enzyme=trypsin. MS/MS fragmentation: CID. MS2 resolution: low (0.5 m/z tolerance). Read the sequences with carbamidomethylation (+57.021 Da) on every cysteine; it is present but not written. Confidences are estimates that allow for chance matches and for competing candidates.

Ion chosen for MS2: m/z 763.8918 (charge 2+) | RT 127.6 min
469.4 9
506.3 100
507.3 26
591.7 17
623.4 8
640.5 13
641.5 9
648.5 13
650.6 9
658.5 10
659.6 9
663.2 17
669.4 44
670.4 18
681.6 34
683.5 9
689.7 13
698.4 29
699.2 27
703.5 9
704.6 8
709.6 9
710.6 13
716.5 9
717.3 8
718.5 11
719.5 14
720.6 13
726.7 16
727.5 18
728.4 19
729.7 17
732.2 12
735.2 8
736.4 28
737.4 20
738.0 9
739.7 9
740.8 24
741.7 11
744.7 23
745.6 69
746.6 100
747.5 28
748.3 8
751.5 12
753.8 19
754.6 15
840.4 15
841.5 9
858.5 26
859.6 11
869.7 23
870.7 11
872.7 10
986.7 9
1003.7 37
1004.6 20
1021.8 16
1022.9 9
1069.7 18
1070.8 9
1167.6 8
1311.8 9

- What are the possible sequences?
  TNLESILSYPKDF - 99%

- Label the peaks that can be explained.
  y_4 506.3
y_4 iso1 507.3
b_6-H2O 640.5
b_6 658.5
y_5 669.4
y_5 iso1 670.4
b_12^2 681.6
b_8 858.5
b_8 iso1 859.6
y_9 1069.7
y_9 iso1 1070.8
y_11 1311.8

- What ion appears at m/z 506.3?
  The ion observed at m/z 506.3 is y_4. It represents the last 4 residues (PKDF), charge 1+.

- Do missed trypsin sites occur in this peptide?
  The missed-cleavage count is 1, with no cut after K11.

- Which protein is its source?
  Plasma protease C1 inhibitor (SERPING1, P05155), residues 191 to 203.

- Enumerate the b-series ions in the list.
  b6, b8 and b12.